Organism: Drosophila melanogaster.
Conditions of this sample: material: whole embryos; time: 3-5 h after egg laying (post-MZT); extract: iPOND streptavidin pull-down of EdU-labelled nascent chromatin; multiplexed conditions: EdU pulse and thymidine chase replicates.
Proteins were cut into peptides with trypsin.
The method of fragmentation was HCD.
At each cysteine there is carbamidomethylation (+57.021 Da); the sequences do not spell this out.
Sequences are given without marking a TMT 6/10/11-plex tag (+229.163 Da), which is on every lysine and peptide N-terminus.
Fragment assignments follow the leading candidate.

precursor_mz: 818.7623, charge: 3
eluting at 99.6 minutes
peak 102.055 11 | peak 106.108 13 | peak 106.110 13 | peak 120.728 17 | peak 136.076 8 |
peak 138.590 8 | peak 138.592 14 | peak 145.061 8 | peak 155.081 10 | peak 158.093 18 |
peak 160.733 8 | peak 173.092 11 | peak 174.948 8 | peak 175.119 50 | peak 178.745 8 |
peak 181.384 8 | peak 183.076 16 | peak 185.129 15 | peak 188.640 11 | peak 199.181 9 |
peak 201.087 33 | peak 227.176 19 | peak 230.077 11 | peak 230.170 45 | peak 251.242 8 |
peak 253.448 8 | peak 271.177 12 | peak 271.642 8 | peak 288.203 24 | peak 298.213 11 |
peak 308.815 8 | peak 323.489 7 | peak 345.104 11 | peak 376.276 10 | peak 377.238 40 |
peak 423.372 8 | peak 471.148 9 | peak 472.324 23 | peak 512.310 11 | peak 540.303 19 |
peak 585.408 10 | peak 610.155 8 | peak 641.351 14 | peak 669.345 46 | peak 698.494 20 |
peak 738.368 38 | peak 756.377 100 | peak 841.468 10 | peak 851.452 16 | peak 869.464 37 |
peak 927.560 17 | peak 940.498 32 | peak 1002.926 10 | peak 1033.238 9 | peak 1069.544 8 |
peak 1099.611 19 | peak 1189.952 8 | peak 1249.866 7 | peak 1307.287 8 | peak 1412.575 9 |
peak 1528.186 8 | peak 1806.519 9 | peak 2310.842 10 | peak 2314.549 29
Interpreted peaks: y1 +R (175.119), y2 +L (288.203), y4 +AL (472.324), y5 +L (585.408), y6 +L (698.494), y8 +ND (927.560), y10 +GD (1099.611), b1 +F (377.238), b2 +Y (540.303), b3 +E (669.345), b4 +S (756.377), b5 +L (869.464), b6 +A (940.498), b7 +E (1069.544), y1-NH3 (158.093), y2-NH3 (271.177), b4-H2O (738.368), b5-H2O (851.452), a2 (512.310), a3 (641.351), a5 (841.468), int(SG) (145.061), int(AE-CO) (173.092), int(AE-H2O) (183.076), int(LA) (185.129), int(LL-CO) (199.181), int(AE) (201.087), int(LL) (227.176), int(DN) (230.077), int(LLA) (298.213), int(DND) (345.104), E immonium (102.055), Y immonium (136.076), whole tag (230.170)
Match: FYESLAEAGASGDNDLLALLR
Certainty: 0.99
PTMs: only the fixed ones
Formula: C106[13C]4H173N26[15N]O36
Theoretical neutral mass: 2453.2641 Da
Precursor mass error: +0.4 ppm
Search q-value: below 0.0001
Precursor neutral mass: 2453.265 Da